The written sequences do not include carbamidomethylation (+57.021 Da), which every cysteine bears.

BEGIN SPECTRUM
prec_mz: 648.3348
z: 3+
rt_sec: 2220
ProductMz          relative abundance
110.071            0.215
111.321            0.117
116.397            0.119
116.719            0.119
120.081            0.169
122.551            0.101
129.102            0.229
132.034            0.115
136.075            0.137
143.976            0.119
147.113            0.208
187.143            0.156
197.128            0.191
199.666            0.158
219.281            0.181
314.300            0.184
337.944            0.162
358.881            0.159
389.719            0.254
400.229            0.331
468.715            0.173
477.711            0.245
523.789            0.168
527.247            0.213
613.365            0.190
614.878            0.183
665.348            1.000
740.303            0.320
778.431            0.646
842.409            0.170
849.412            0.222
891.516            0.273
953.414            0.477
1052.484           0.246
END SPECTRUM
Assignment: (+42.01)-AGM(+15.99)HADVVNVILGAHPQR
Match confidence: very weak
Measured neutral mass: 1941.983 Da
Ion assignments:
110.07,imm. H
389.72,y7^2
400.23,y3
665.35,y6
740.30,b7
778.43,y7
891.52,y8
953.41,b9
1052.48,b10

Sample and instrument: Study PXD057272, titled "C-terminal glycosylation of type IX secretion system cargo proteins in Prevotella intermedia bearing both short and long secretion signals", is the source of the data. Taxon: Prevotella intermedia ATCC 25611 = DSM 20706. Sample details: strain: ATCC 25611; medium: brain-heart infusion and tryptic soy broth with hemin, vitamin K and cysteine; time: 24 h growth. Digestion protease: trypsin. Instrument = Orbitrap Fusion Lumos.